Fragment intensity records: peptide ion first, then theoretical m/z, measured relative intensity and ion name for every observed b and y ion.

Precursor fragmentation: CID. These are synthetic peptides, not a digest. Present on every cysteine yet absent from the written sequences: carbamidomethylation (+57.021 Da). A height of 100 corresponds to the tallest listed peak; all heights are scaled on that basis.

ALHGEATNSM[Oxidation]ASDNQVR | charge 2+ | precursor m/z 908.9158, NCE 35
274.187; 0.9 y2 | 322.187; 8.6 b3 | 379.209; 2.9 b4 | 397.693; 0.1 b8++ | 402.246; 3.0 y3 | 468.714; 0.1 y8++ | 508.251; 12.9 b5 | 516.289; 25.7 y4
550.245; 0.2 b11++ | 569.251; 0.2 y10++ | 579.289; 12.8 b6 | 593.761; 0.4 b12++ | 631.316; 6.7 y5 | 651.275; 0.2 b13++ | 655.294; 0.4 y12++ | 680.336; 7.9 b7
708.296; 0.5 b14++ | 718.348; 14.3 y6 | 748.326; 2.9 y14++ | 772.326; 0.9 b15++ | 789.385; 13.2 y7 | 794.379; 12.1 b8 | 816.855; 100.0 y15++ | 821.860; 0.9 b16++
873.397; 6.7 y16++ | 881.411; 12.9 b9 | 936.420; 6.9 y8 | 1023.452; 16.5 y9 | 1028.447; 5.3 b10 | 1099.484; 9.2 b11 | 1137.495; 15.0 y10 | 1186.516; 3.7 b12
1238.543; 26.1 y11 | 1301.543; 16.9 b13 | 1309.580; 18.9 y12 | 1415.586; 1.9 b14 | 1438.623; 6.3 y13 | 1495.644; 23.3 y14 | 1543.644; 2.0 b15 | 1632.703; 0.7 y15
1642.713; 6.4 b16

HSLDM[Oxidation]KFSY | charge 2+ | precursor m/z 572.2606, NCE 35
182.081; 17.5 y1 | 225.098; 28.7 b2 | 227.108; 0.7 b4++ | 269.113; 23.1 y2 | 300.626; 0.8 b5++ | 338.182; 5.2 b3 | 346.160; 1.0 y5++ | 364.673; 2.0 b6++
403.673; 0.2 y6++ | 416.182; 9.7 y3 | 438.208; 37.1 b7++ | 453.209; 44.8 b4 | 460.215; 2.3 y7++ | 481.724; 100.0 b8++ | 503.731; 3.1 y8++ | 544.277; 6.0 y4
600.245; 11.2 b5 | 691.312; 37.0 y5 | 728.340; 37.9 b6 | 806.339; 10.0 y6 | 875.408; 7.2 b7 | 919.423; 24.7 y7 | 962.440; 12.4 b8 | 1006.455; 25.0 y8

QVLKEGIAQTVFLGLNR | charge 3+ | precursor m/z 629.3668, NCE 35
228.134; 3.2 b2 | 230.137; 1.2 y4++ | 235.160; 0.5 b4++ | 286.679; 2.2 y5++ | 289.162; 9.3 y2 | 328.192; 1.3 b6++ | 341.218; 5.5 b3 | 360.214; 3.6 y6++
384.734; 1.9 b7++ | 402.246; 18.7 y3 | 409.748; 3.6 y7++ | 420.253; 2.8 b8++ | 459.267; 100.0 y4 | 460.272; 18.2 y8++ | 469.313; 3.1 b4 | 484.282; 4.4 b9++
524.301; 6.3 y9++ | 534.806; 17.8 b10++ | 559.819; 7.0 y10++ | 572.352; 34.2 y5 | 584.340; 47.3 b11++ | 598.356; 6.8 b5 | 616.362; 2.9 y11++ | 655.377; 3.3 b6
657.874; 13.9 b12++ | 709.394; 5.1 y13++ | 714.417; 40.6 b13++ | 719.420; 95.1 y6 | 742.927; 15.0 b14++ | 768.461; 7.0 b7 | 773.441; 17.6 y14++ | 799.469; 10.2 b15++
818.488; 24.5 y7 | 829.983; 51.3 y15++ | 839.499; 20.6 b8 | 856.491; 8.2 b16++ | 879.517; 5.3 y16++ | 919.536; 12.2 y8 | 967.557; 3.3 b9 | 1047.595; 1.9 y9
1068.605; 5.9 b10 | 1118.632; 0.2 y10 | 1167.673; 1.6 b11 | 1288.737; 0.3 y12 | 1314.742; 0.6 b12

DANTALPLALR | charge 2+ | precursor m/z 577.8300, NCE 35
175.119; 0.9 y1 | 187.071; 0.6 b2 | 285.192; 0.1 y5++ | 288.203; 2.5 y2 | 301.114; 1.8 b3 | 359.240; 1.9 y3 | 377.253; 0.2 y7++ | 402.162; 10.0 b4
472.324; 1.3 y4 | 473.199; 21.5 b5 | 484.798; 8.1 y9++ | 520.317; 1.8 y10++ | 569.377; 100.0 y5 | 586.283; 7.6 b6 | 682.461; 39.2 y6 | 683.336; 13.8 b7
753.498; 16.6 y7 | 796.420; 1.2 b8 | 854.546; 5.0 y8 | 867.457; 1.5 b9 | 968.589; 0.6 y9 | 980.541; 1.8 b10

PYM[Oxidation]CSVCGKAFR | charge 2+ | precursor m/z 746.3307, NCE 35
261.123; 9.8 b2 | 322.187; 10.5 y2 | 369.689; 1.7 y6++ | 393.224; 28.7 y3 | 408.159; 13.9 b3 | 419.224; 1.0 y7++ | 462.740; 1.5 y8++ | 521.319; 4.8 y4
542.755; 9.4 y9++ | 550.222; 1.5 b9++ | 568.189; 10.1 b4 | 578.341; 27.4 y5 | 616.273; 48.9 y10++ | 655.221; 6.0 b5 | 659.275; 5.8 b11++ | 697.804; 31.2 y11++
738.372; 100.0 y6 | 754.290; 1.5 b6 | 837.440; 15.5 y7 | 914.320; 4.6 b7 | 924.472; 25.5 y8 | 971.342; 1.0 b8 | 1084.503; 36.8 y9 | 1099.437; 10.2 b9
1170.474; 5.3 b10 | 1231.538; 10.3 y10 | 1317.542; 7.0 b11 | 1394.601; 1.1 y11

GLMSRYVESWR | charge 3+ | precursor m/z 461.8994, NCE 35
171.113; 7.8 b2 | 175.119; 1.0 y1 | 181.103; 0.2 y2++ | 224.619; 0.3 y3++ | 273.147; 0.5 b5++ | 289.140; 1.4 y4++ | 302.153; 2.3 b3 | 338.674; 2.0 y5++
354.679; 3.0 b6++ | 361.198; 1.2 y2 | 389.185; 1.0 b4 | 404.213; 20.0 b7++ | 420.206; 0.7 y6++ | 448.230; 7.0 y3 | 498.257; 1.9 y7++ | 512.250; 1.3 b9++
541.773; 17.7 y8++ | 545.286; 1.4 b5 | 577.273; 23.5 y4 | 605.290; 0.1 b10++ | 607.293; 100.0 y9++ | 663.835; 0.6 y10++ | 676.341; 4.1 y5 | 708.350; 2.8 b6
807.418; 1.6 b7 | 839.405; 0.3 y6 | 936.461; 0.2 b8

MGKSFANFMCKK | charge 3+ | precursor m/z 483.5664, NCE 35
147.113; 1.3 y1 | 159.086; 0.3 b3++ | 189.069; 1.4 b2 | 218.123; 0.7 y3++ | 275.208; 1.8 y2 | 276.136; 0.5 b5++ | 283.643; 1.9 y4++ | 317.164; 2.1 b3
357.177; 8.4 y5++ | 368.676; 1.9 b7++ | 404.196; 2.8 b4 | 414.199; 6.7 y6++ | 435.238; 9.9 y3 | 442.210; 3.7 b8++ | 449.717; 4.3 y7++ | 507.730; 0.4 b9++
523.252; 4.9 y8++ | 551.265; 1.6 b5 | 566.279; 35.9 y4 | 566.768; 35.9 y9++ | 622.302; 7.1 b6 | 630.815; 15.8 y10++ | 651.793; 8.8 b11++ | 659.326; 100.0 y11++
713.347; 8.7 y5 | 736.345; 5.8 b7 | 827.390; 3.4 y6 | 883.413; 2.3 b8 | 898.427; 0.7 y7 | 1014.454; 0.5 b9 | 1045.496; 0.7 y8 | 1132.528; 0.4 y9
1174.484; 0.6 b10

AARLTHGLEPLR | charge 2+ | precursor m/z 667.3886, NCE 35
288.203; 2.5 y2 | 299.183; 8.2 b3 | 354.201; 2.4 b7++ | 385.256; 59.2 y3 | 410.743; 1.5 b8++ | 411.235; 4.3 y7++ | 412.267; 4.5 b4 | 475.264; 4.8 b9++
513.314; 3.5 b5 | 514.298; 4.8 y4 | 518.301; 4.5 y9++ | 523.791; 11.7 b10++ | 580.333; 8.1 b11++ | 596.352; 5.7 y10++ | 627.382; 20.8 y5 | 631.870; 12.3 y11++
650.373; 36.5 b6 | 684.404; 16.1 y6 | 707.395; 3.5 b7 | 820.479; 12.6 b8 | 821.463; 18.5 y7 | 922.510; 22.5 y8 | 949.521; 100.0 b9 | 1035.595; 26.5 y9
1046.574; 3.7 b10 | 1159.658; 20.2 b11 | 1191.696; 2.3 y10

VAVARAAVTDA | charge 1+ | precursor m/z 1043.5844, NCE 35
306.130; 0.1 y3 | 341.218; 0.5 b4 | 405.198; 0.1 y4 | 476.235; 0.1 y5 | 497.319; 3.3 b5 | 547.272; 0.1 y6 | 568.357; 0.8 b6 | 639.394; 1.1 b7
703.373; 0.7 y7 | 738.462; 2.0 b8 | 774.410; 0.5 y8 | 839.510; 5.7 b9 | 873.479; 0.6 y9 | 944.516; 0.3 y10 | 954.537; 100.0 b10